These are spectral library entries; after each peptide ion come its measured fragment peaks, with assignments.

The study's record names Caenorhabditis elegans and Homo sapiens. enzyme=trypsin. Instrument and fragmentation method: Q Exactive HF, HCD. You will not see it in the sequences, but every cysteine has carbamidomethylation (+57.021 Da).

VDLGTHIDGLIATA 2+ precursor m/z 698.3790
101.071 17
102.056 16
110.072 34 imm H
114.128 29
120.081 70
127.087 11
129.102 25
130.087 17
136.076 45
143.118 16 LG-CO internal
145.097 26
147.113 29
155.081 12
157.134 15 IA-CO internal
159.092 8
169.098 10
169.134 17
171.113 14 LG internal
173.092 77 y2-H2O+
173.129 15
175.119 22
183.149 11
185.129 18 IA internal
185.166 14
187.108 12 a2+
187.144 10
191.103 89 y2+
197.129 8
199.181 8
201.088 14
201.124 19
204.135 11
207.113 10
215.103 8 b2+
215.139 9
216.099 10
217.136 8
244.130 42 y3-H2O+
262.140 12 y3+
312.691 9
313.191 12
325.699 14
339.208 9
357.213 9 y4-H2O+
381.231 9
381.732 13
394.246 11
394.742 17
404.201 8
407.249 9
463.285 17
497.273 27 y10-H2O++
623.315 19 b6+
694.350 8
736.404 18 b7+
779.440 9
807.435 15
851.426 12 b8+
908.452 31 b9+
922.464 12
993.538 25 y10-H2O+
1021.534 100 b10+
1134.620 28 b11+
1205.655 11 b12+
Certainty: 0.99

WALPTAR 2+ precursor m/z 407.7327
69.817 1
70.066 12 imm P
84.082 2
86.097 25 imm L/I
110.072 1
112.087 3 imm R-NH3
115.087 2
120.081 3
129.103 3
130.065 39
130.087 1
132.081 25
144.081 3
147.113 5
157.108 2 y1-H2O+
157.134 1
158.096 26
159.092 90 imm W
160.076 4
170.060 82
171.092 2
171.113 3 PT-CO internal
173.092 2 TA internal
175.119 32 y1+
181.097 3 PT-H2O internal
183.112 2
183.149 3 LP-CO internal
185.108 8
186.124 3
187.087 5
198.128 11
199.108 5 PT internal
201.102 3
201.124 2
211.144 4 LP internal
213.102 21
222.632 19 y4++
229.129 5 y2-NH3+
230.129 55 a2+
241.097 30
246.156 5 y2+
252.135 4 PTA-H2O internal
258.124 59 b2+
270.122 2
270.146 2 PTA internal
279.174 1 y5++
287.172 4
326.187 7
330.177 3 y3-NH3+
347.204 8 y3+
371.209 3 b3+
382.219 2
384.225 4
399.219 4 parent-NH3++
400.227 3
426.246 7 y4-H2O+
427.230 21 y4-NH3+
444.257 100 y4+
540.315 3 y5-NH3+
557.341 44 y5+
567.322 2
628.378 59 y6+
638.360 2
683.384 5
Certainty: 0.99

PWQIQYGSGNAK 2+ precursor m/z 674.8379
101.072 37 imm Q
102.056 14
110.072 37
115.087 10
120.081 35
125.071 60
128.071 8
129.066 11
129.102 72 y1-H2O+
130.086 39 y1-NH3+
133.061 9
136.076 44 imm Y
143.082 8
147.113 78 y1+
155.082 9
157.134 15
159.091 48 imm W
169.098 10
170.059 16
173.129 24
175.120 35
185.093 12
185.129 27
187.108 11
195.089 10
197.129 9
199.181 16
201.123 27 y2-NH3+
213.087 10
215.140 10
216.099 14
218.149 17 y2+
227.176 14
229.118 9
231.098 10
239.115 24
242.151 19 QI internal
244.093 8
244.165 39
256.145 87 a2+
262.141 9
283.143 11
284.139 100 b2+
298.117 11
315.142 19
332.193 8 y3+
333.192 30
342.201 17
353.183 11
389.216 13 y4+
412.198 71 b3+
448.220 11
476.245 16 y5+
533.268 40 y6+
573.298 12
630.358 8
679.300 8 y7-NH3+
696.335 45 y7+
807.368 32 y8-NH3+
824.393 26 y8+
937.473 35 y9+
1048.509 26 y10-NH3+
1065.534 21 y10+
1251.597 10
Certainty: 0.99

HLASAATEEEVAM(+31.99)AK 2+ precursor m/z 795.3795
110.072 69 imm H
112.051 39
120.081 20
129.103 38 y1-H2O+
130.087 17 y1-NH3+
136.062 29
136.075 11
141.102 7
147.113 45 y1+
152.057 19
157.133 9
175.119 19
187.107 10
195.133 8
201.122 13 y2-NH3+
205.377 7
212.066 11
218.151 12 y2+
223.155 100 a2+
229.093 11
231.133 10
244.093 9
244.165 20
248.161 18
248.311 9
251.150 98 b2+
258.145 9
262.145 11
302.720 18
304.176 32 b3-H2O+
312.048 10
348.202 8
369.182 9
375.207 11
381.180 17 y3+
452.216 35 y4+
459.187 10
462.253 11 b5-H2O+
520.242 9 b10++
551.287 24 b6+
570.321 10
614.314 22
649.303 10
659.554 15
659.677 14
680.335 12 y6+
706.343 25
741.772 9
763.368 16 b8-H2O+
777.384 19
786.372 13 parent-H2O++
1039.446 15 y9+
1138.514 10
1199.603 10
1268.552 19 y12+
1305.800 11
1339.608 50 y13+
1366.667 9
Certainty: 0.90

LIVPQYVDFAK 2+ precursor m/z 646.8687
101.072 6 imm Q
102.056 6
110.072 11
115.087 4
120.081 33 imm F
129.102 17 y1-H2O+
130.086 12 y1-NH3+
136.076 24 imm Y
141.102 4
143.118 5
147.113 23 y1+
157.133 3
159.077 3
159.092 3
169.134 5 VP-CO internal
171.113 5
175.119 10
183.113 7
183.149 5
185.128 3
185.165 4
187.108 4
187.144 4
197.129 4 VP internal
199.181 39 a2+
201.124 100 y2-NH3+
211.145 3
213.088 3
215.140 5
218.150 3 y2+
219.149 7
226.119 12 PQ internal
227.176 34 b2+
229.118 20
233.166 3
244.165 4
258.145 6
260.197 10
261.158 3
284.196 4
286.140 7
341.219 11
357.250 5
358.253 6
365.219 4 y3+
373.282 7
389.181 6 PQY internal
391.197 6 QYV internal
476.284 4
480.246 4 y4+
484.249 10 y8++
504.282 6
543.385 9
589.374 3
603.278 4 PQYVD internal
706.446 5
742.382 8 y6+
763.473 42
763.630 3
775.414 5
870.437 3 y7+
967.490 14 y8+
1046.527 3
1066.552 3 y9+
Certainty: 0.99